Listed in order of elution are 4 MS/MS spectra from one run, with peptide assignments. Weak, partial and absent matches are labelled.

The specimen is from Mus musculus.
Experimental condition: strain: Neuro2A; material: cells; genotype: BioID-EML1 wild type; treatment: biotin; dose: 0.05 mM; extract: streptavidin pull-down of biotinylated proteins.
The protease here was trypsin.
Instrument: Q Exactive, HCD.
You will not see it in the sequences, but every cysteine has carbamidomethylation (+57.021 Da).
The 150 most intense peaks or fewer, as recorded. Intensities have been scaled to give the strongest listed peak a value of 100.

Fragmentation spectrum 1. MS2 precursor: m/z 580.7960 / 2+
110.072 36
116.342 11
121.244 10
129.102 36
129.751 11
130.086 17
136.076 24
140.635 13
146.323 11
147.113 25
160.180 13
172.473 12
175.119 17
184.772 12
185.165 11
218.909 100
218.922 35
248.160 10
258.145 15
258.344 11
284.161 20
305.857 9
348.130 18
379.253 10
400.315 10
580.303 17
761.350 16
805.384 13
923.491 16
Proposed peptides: no confident match

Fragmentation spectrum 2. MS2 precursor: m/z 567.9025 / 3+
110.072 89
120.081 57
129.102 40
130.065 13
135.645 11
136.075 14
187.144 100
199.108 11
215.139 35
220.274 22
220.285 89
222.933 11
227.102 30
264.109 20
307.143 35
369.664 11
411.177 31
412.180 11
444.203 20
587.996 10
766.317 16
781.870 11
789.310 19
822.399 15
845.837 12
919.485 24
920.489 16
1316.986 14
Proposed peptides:
  SWHPEEFNCAHCK (prob. 90%)
Formula: C73H100N22O22S2
Precursor error: +1.9 ppm
Peak identities: 110.07 immonium H; 120.08 immonium F; 129.10 y1-H2O; 307.14 y2; 411.18 b3; 412.18 b3 13C; 444.20 y3; 766.32 b6; 789.31 y6

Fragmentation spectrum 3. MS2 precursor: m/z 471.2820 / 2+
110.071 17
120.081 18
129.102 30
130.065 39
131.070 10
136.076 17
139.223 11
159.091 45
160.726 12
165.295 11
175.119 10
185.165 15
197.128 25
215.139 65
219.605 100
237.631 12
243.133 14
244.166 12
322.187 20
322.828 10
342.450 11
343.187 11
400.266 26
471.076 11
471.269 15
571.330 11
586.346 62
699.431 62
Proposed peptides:
  EILWRPK (prob. 80%)
Peak identities: 129.10 y1-H2O; 159.09 immonium W; 215.14 a2; 243.13 b2; 244.17 y2; 343.19 internal WR; 400.27 y3; 586.35 y4; 699.43 y5

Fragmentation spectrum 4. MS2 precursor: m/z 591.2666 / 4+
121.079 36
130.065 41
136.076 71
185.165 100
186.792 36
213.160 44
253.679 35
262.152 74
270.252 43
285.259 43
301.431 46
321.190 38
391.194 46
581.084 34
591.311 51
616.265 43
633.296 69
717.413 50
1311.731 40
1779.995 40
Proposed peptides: no peptide assigned